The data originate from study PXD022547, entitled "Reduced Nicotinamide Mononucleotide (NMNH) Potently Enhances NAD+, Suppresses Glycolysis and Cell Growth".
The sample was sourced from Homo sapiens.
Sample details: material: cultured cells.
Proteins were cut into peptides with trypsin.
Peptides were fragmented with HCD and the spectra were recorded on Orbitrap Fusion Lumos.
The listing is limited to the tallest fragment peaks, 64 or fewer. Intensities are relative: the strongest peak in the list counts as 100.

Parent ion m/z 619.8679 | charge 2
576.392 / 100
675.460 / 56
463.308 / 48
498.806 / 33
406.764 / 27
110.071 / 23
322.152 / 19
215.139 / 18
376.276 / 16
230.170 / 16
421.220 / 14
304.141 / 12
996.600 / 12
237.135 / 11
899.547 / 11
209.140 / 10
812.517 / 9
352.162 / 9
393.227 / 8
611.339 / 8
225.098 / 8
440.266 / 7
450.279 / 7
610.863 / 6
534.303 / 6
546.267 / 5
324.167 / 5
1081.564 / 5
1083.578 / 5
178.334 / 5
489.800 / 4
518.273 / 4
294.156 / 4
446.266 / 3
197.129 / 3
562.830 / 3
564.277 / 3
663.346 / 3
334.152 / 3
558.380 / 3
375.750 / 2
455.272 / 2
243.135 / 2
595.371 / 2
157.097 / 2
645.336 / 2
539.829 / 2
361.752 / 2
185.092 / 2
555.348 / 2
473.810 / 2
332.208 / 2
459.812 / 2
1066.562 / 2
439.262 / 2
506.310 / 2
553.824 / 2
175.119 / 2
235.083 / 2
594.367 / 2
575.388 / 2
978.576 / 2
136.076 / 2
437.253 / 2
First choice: EIPSHVLSK(tmt) - secure
PTMs: a TMT 6/10/11-plex tag on K9 | Chemical formula: C53[13C]4H96N13[15N]O16 | Theoretical neutral mass: 1237.7233 Da | Precursor mass error: -1.7 ppm | Intensity explained: 83% | Cleavages seen: 8 of 8 | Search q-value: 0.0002 | Source protein: Elongin-C (ELOC, Q15369) | Taxon: Homo sapiens | Precursor neutral mass: 1237.721 Da
Fragment ions: imm H 110.07 | internal-PS-CO 157.10 | internal-PS 185.09 | internal-HV-CO 209.14 | a(2) 215.14 | internal-SH 225.10 | intact tag 230.17 | internal-HV 237.14 | b(2) 243.14 | internal-PSH-H2O 304.14 | internal-PSH 322.15 | internal-SHV 324.17 | y(1) 376.28 | y(5)++ 406.76 | internal-PSHV 421.22 | internal-SHVL 437.25 | y(6)++ 450.28 | y(2) 463.31 | y(7)-H2O++ 489.80 | y(7)++ 498.81 | internal-PSHVL 534.30 | b(5)-H2O 546.27 | y(8)++ 555.35 | y(3)-H2O 558.38 | b(5) 564.28 | y(3) 576.39 | precursor-H2O++ 610.86 | b(6)-H2O 645.34 | b(6) 663.35 | y(4) 675.46 | y(5) 812.52 | y(6) 899.55 | y(7) 996.60